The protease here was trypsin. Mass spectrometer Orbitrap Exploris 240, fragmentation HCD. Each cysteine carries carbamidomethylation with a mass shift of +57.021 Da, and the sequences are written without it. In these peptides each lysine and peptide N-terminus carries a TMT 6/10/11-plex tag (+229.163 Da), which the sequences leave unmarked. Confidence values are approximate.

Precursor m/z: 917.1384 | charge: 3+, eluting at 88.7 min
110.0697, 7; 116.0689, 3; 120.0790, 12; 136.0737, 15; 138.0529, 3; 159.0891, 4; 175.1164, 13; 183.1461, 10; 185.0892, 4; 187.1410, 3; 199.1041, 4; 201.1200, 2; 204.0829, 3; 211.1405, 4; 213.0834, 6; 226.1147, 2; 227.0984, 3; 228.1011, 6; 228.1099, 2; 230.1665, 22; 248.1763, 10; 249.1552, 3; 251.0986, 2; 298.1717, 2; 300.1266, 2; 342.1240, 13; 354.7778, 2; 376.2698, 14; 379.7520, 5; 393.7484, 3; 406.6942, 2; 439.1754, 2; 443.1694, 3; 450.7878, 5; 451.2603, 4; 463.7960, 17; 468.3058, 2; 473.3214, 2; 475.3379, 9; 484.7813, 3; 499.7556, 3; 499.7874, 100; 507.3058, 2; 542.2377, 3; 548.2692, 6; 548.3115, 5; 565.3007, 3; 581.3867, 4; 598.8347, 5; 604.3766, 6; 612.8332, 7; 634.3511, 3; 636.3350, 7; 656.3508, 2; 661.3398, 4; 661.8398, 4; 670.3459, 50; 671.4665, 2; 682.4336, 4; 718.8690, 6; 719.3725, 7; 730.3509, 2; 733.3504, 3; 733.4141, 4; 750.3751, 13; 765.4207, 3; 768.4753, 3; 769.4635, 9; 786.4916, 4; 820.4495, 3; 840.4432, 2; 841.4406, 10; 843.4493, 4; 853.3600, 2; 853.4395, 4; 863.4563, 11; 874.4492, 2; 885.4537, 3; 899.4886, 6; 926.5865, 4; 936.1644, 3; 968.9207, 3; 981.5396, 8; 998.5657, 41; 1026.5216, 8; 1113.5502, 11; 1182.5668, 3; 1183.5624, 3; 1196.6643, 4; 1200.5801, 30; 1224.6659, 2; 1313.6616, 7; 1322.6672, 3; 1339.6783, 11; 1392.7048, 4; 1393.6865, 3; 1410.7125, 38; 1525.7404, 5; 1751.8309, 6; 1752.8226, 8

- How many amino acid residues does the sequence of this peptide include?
  It contains 22 residues.

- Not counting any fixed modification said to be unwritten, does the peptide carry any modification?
  Negative.

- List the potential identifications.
  VRLTSPDPEDPLSSYINANYIR
Conf.: secure, 99%

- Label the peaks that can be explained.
  499.7874 → b7 2+
670.3459 → b10 2+
998.5657 → b7
1410.7125 → y12
1200.5801 → y10
230.1665 → tag ion
136.0737 → Imm-Y
342.1240 → internal DPE
175.1164 → y1
750.3751 → y6
863.4563 → y7
1339.6783 → b10
1113.5502 → y9
183.1461 → internal PL-CO
769.4635 → b5-NH3
981.5396 → b7-NH3
1752.8226 → y15 13C
1026.5216 → y8
636.3350 → y5
1313.6616 → y11
612.8332 → b9 2+
719.3725 → b11 2+ 13C
213.0834 → internal PD
718.8690 → b11 2+
548.2692 → y4-NH3
1751.8309 → y15
548.3115 → b8 2+
1525.7404 → y13
199.1041 → internal PE-CO
451.2603 → y3
682.4336 → b4-NH3
581.3867 → b3-NH3
1392.7048 → y12-H2O
1196.6643 → a9
661.8398 → b10-H2O 2+ 13C
185.0892 → internal SP
211.1405 → internal PL
786.4916 → b5
853.4395 → b14-H2O 2+
661.3398 → b10-H2O 2+
1183.5624 → y10-NH3
768.4753 → b5-H2O
1322.6672 → b10-NH3
393.7484 → b5 2+
733.3504 → y6-NH3
565.3007 → y4
1182.5668 → y10-H2O
1393.6865 → y12-NH3
227.0984 → internal PE
1224.6659 → b9
468.3058 → b2-NH3
439.1754 → internal PDPE
251.0986 → internal SY
300.1266 → internal NAN
201.1200 → internal LS
298.1717 → internal PLS

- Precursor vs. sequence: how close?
  -12.8 ppm, based on a calculated m/z of 917.1501.

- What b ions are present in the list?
  b5, b7, b8, b9, b10 and b11.